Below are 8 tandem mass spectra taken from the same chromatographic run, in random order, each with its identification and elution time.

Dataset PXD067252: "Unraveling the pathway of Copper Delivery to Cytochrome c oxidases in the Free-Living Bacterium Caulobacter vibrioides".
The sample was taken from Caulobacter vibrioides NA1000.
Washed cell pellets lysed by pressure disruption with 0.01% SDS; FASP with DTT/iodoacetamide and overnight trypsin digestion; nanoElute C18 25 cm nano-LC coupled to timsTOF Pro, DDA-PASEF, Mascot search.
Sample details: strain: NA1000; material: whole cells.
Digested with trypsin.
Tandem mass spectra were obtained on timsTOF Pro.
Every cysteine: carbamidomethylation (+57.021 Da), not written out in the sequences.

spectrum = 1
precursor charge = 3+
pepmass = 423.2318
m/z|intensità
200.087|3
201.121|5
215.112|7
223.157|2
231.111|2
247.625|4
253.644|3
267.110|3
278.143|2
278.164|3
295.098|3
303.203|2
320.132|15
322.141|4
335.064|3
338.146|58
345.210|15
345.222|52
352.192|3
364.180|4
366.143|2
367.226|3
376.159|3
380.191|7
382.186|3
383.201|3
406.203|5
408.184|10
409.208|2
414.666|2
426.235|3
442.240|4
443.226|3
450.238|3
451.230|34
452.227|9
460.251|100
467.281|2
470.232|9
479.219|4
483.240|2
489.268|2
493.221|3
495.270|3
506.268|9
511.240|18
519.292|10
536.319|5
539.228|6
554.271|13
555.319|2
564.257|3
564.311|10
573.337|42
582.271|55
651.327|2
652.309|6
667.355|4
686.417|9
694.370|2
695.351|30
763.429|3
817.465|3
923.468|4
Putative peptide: AEHLMLLDLGR, 0.99
Interpreted peaks:
* 345.222 = y3
* 460.251 = y4
* 573.337 = y5
* 686.417 = y6
* 817.465 = y7
* 338.146 = b3
* 451.230 = b4
* 582.271 = b5
* 695.351 = b6
* 923.468 = b8
* 215.112 = y2-NH3
* 442.240 = y4-H2O
* 443.226 = y4-NH3
* 555.319 = y5-H2O
* 278.164 = y5-H2O++
* 320.132 = b3-H2O
* 564.257 = b5-H2O
* 667.355 = a6
* 267.110 = int(EH)
* 380.191 = int(EHL)
Retention time: 38.6 min

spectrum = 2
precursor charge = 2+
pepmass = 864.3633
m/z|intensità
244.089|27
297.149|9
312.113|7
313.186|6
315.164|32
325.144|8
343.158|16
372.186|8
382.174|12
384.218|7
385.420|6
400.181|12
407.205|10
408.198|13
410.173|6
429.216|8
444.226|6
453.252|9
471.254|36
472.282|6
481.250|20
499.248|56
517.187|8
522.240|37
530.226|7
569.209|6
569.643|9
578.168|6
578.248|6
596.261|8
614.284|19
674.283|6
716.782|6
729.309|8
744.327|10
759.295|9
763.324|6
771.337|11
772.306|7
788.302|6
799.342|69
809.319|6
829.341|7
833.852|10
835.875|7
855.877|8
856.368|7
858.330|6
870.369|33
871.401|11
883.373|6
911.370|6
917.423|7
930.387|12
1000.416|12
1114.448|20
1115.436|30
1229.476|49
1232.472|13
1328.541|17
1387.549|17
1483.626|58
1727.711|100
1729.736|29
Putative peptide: ADGVGVDDEAGGYDMTR, 0.99
Interpreted peaks:
* 407.205 = y3
* 522.240 = y4
* 799.342 = y7
* 870.369 = y8
* 1114.448 = y10
* 1229.476 = y11
* 1328.541 = y12
* 771.337 = y15++
* 244.089 = b3
* 343.158 = b4
* 400.181 = b5
* 499.248 = b6
* 614.284 = b7
* 729.309 = b8
* 325.144 = b4-H2O
* 382.174 = b5-H2O
* 481.250 = b6-H2O
* 596.261 = b7-H2O
* 911.370 = b10-H2O
* 315.164 = a4
* 372.186 = a5
* 471.254 = a6
* 1727.711 = prec
* 313.186 = int(GVGV)
Retention time: 27.5 min

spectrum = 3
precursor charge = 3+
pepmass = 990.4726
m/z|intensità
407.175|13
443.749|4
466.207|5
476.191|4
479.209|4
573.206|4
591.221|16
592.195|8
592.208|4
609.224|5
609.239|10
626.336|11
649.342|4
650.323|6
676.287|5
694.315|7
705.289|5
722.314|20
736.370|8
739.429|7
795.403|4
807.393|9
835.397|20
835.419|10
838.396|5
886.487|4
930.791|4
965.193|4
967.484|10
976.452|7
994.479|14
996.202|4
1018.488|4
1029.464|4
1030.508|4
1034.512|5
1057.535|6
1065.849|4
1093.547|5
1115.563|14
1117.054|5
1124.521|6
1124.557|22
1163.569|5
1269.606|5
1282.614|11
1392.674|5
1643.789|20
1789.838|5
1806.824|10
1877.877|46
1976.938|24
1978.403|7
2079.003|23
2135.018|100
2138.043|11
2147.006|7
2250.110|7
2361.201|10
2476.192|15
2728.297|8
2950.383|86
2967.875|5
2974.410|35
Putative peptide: WGYSDILGTVAYGDNQDEVFLGHSVAR, 0.99
Interpreted peaks:
* 626.336 = y6
* 739.429 = y7
* 886.487 = y8
* 443.749 = y8++
* 736.370 = y13++
* 1643.789 = y15
* 1806.824 = y16
* 1877.877 = y17
* 1976.938 = y18
* 2135.018 = y20
* 1124.557 = y21++
* 2361.201 = y22
* 2476.192 = y23
* 407.175 = b3
* 609.224 = b5
* 722.314 = b6
* 835.397 = b7
* 1163.569 = b11
* 1269.606 = b23++
* 1789.838 = y16-NH3
* 1030.508 = y19-H2O++
* 1115.563 = y21-H2O++
* 476.191 = b4-H2O
* 591.221 = b5-H2O
* 694.315 = a6
Retention time: 44.5 min

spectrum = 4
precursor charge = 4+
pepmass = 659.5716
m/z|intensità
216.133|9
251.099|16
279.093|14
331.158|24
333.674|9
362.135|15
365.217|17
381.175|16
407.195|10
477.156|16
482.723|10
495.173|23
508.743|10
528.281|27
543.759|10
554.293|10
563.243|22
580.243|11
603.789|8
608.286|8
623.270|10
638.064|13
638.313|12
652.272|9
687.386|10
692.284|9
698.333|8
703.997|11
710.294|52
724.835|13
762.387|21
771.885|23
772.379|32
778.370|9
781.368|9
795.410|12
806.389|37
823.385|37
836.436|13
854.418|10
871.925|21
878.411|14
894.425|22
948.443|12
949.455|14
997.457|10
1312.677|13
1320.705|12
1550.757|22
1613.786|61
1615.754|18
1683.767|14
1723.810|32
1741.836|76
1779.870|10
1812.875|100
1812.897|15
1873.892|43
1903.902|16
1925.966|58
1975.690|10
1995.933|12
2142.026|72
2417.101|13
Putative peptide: SKDYSEIAQAFRPGHADYAYFAK, 0.99
Interpreted peaks:
* 365.217 = y3
* 528.281 = y4
* 762.387 = y6
* 948.443 = y8
* 698.333 = y12++
* 771.885 = y13++
* 1613.786 = y14
* 1741.836 = y15
* 1812.875 = y16
* 1925.966 = y17
* 2142.026 = y19
* 216.133 = b2
* 331.158 = b3
* 710.294 = b6
* 823.385 = b7
* 894.425 = b8
* 1550.757 = b14
* 1873.892 = b17
* 1723.810 = y15-H2O
* 563.243 = b5-H2O
* 692.284 = b6-H2O
* 495.173 = int(DYSE)
* 772.379 = y13++ isotope
Retention time: 37.5 min

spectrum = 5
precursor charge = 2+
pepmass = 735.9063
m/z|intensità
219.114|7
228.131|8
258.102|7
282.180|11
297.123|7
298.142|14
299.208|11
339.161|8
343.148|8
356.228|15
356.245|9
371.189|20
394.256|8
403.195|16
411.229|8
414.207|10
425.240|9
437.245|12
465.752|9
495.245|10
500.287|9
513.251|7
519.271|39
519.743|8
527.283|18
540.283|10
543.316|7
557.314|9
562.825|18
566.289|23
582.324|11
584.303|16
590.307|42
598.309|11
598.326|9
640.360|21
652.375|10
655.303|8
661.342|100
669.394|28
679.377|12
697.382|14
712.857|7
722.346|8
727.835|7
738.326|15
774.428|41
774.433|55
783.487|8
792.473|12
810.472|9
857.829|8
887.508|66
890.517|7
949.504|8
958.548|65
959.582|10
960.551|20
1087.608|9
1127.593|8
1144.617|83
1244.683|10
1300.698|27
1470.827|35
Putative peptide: GLGVGEALIAACIAR, 0.99
Interpreted peaks:
* 519.271 = y4
* 590.307 = y5
* 661.342 = y6
* 774.428 = y7
* 887.508 = y8
* 958.548 = y9
* 1087.608 = y10
* 1144.617 = y11
* 1300.698 = y13
* 228.131 = b3
* 584.303 = b7
* 697.382 = b8
* 810.472 = b9
* 1127.593 = y11-NH3
* 566.289 = b7-H2O
* 679.377 = b8-H2O
* 792.473 = b9-H2O
* 669.394 = a8
* 371.189 = int(GEAL)
Retention time: 41.6 min

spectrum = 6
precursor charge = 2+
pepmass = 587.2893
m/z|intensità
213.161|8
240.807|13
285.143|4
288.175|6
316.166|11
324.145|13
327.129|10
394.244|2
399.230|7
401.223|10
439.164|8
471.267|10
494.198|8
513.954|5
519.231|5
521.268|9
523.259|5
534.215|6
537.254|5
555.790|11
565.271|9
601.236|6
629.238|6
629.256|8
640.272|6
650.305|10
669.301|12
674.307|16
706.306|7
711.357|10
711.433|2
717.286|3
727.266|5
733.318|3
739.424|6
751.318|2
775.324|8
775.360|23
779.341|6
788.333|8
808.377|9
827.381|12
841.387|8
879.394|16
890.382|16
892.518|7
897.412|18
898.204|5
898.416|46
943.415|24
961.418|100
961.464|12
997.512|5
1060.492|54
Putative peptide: LVADTGM[Oxidation]HWK, 0.99
Interpreted peaks:
* 674.307 = y5
* 775.360 = y6
* 890.382 = y7
* 961.418 = y8
* 1060.492 = y9
* 213.161 = b2
* 399.230 = b4
* 841.387 = b8
* 316.166 = y2-NH3
* 711.357 = y6-CH4SO
* 943.415 = y8-H2O
* 324.145 = int(HW)
Retention time: 20.8 min

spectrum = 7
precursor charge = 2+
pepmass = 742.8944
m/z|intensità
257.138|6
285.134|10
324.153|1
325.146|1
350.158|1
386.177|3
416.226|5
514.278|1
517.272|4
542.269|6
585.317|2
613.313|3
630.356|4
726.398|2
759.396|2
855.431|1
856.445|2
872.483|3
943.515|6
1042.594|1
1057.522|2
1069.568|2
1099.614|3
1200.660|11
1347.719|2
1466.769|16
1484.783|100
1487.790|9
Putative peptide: HFTGVALELTPSGR, 0.99
Interpreted peaks:
* 416.226 = y4
* 517.272 = y5
* 630.356 = y6
* 759.396 = y7
* 872.483 = y8
* 943.515 = y9
* 1042.594 = y10
* 1099.614 = y11
* 1200.660 = y12
* 1347.719 = y13
* 285.134 = b2
* 386.177 = b3
* 542.269 = b5
* 613.313 = b6
* 726.398 = b7
* 855.431 = b8
* 1069.568 = b10
* 257.138 = a2
* 514.278 = a5
* 585.317 = a6
* 1484.783 = prec
Retention time: 34.6 min

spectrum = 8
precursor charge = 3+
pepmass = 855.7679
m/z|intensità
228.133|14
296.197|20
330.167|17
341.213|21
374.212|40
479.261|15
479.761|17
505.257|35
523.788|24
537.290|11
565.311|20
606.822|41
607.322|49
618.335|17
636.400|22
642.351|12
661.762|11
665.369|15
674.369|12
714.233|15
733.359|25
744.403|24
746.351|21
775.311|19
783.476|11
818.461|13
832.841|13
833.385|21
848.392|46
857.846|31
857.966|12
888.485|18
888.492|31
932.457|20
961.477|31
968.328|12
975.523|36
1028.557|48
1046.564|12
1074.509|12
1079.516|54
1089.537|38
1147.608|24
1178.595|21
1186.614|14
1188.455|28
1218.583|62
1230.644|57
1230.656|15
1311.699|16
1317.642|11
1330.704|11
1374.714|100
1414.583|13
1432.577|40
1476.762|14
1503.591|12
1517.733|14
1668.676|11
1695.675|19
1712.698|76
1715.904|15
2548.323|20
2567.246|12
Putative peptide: HPSITAPIASATTVEQLDDLMGAAR, 0.99
Interpreted peaks:
* 374.212 = y4
* 505.257 = y5
* 618.335 = y6
* 733.359 = y7
* 848.392 = y8
* 961.477 = y9
* 1089.537 = y10
* 1218.583 = y11
* 1317.642 = y12
* 607.322 = b6
* 888.492 = b9
* 975.523 = b10
* 1046.564 = b11
* 523.788 = b11++
* 1147.608 = b12
* 674.369 = b14++
* 1476.762 = b15
* 479.261 = b10-H2O++
* 1028.557 = b11-H2O
* 565.311 = b12-H2O++
* 1230.644 = b13-H2O
* 665.369 = b14-H2O++
* 330.167 = int(TVE)
* 479.761 = b10-H2O++ isotope
Retention time: 44.0 min